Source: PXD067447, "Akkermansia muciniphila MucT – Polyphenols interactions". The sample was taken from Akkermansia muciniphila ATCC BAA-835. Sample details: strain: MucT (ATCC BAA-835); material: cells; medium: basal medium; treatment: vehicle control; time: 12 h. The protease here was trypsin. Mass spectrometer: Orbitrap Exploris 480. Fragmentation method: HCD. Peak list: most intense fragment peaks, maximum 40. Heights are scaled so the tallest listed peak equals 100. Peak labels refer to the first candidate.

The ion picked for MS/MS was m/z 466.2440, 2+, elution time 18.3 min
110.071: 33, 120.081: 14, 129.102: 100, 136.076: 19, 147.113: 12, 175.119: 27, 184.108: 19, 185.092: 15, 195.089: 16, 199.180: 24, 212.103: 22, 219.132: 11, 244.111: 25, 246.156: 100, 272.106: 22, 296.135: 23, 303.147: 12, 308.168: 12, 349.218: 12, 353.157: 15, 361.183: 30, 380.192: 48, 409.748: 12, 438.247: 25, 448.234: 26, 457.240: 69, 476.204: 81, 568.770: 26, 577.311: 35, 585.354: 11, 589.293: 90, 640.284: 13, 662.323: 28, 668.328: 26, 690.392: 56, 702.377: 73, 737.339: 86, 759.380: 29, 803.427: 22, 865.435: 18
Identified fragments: 175.119 y_1, 246.156 y_2, 361.183 y_3, 476.204 y_4, 589.293 y_5, 702.377 y_6, 803.427 y_7, 212.103 b_2-H2O, 668.328 b_6-H2O, 457.240 precursor-H2O++
What it could be:
- QTLLDDAR (0.80)
- QTILDDAR (0.10)
Neutral mass: 930.473 Da